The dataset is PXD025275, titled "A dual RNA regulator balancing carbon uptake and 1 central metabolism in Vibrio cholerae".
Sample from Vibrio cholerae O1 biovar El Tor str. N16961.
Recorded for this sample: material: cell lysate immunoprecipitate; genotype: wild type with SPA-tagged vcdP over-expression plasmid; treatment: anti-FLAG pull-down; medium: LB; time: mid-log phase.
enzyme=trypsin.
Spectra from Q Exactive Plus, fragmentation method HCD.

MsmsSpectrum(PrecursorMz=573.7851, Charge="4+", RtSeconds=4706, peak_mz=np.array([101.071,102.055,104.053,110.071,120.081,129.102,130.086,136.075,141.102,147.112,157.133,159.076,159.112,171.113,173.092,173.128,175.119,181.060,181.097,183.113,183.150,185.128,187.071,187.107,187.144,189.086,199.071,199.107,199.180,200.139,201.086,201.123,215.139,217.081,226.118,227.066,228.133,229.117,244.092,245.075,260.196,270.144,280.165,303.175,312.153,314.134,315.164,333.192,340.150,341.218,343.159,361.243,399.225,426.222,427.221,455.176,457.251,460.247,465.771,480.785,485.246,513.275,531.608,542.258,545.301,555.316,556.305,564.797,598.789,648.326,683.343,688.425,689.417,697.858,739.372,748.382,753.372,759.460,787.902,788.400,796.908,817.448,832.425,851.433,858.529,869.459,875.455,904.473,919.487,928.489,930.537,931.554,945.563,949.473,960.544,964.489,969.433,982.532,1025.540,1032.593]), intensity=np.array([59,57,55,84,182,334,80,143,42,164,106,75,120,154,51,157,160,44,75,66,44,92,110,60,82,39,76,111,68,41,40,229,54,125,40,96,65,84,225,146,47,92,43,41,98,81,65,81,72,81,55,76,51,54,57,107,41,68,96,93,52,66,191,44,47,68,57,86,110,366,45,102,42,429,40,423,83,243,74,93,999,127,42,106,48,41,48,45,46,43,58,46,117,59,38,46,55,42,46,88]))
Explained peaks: 175.119 y1 +R; 969.433 y8; 598.789 y10++ +AR; 648.326 y11++ +V; 697.858 y12++ +V; 748.382 y13++ +T; 796.908 y14++ +P; 531.608 y14+++; 245.075 b2 +ED; 739.372 y13-H2O++; 787.902 y14-H2O++; 788.400 y14-NH3++; 227.066 b2-H2O; 340.150 b3-H2O; 455.176 b4-H2O; 102.055 a1; 217.081 a2; 228.133 int(AGV); 244.092 int(DAG); 343.159 int(DAGV); 110.071 Imm-H
Possible sequences:
1. EDIDAGVPTVVARPNSEHTER	probable, 90%
Calculated mass: 2291.1142 Da; Mass error: -1.3 ppm; Share of listed intensity explained: 39%; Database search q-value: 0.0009; Protein match: Iron-sulfur cluster carrier protein (VC_1037, Q9KT68); Neutral mass: 2291.111 Da; Stretches of unproven order: E1-D2, I3-V7, A12-R13, P14-E20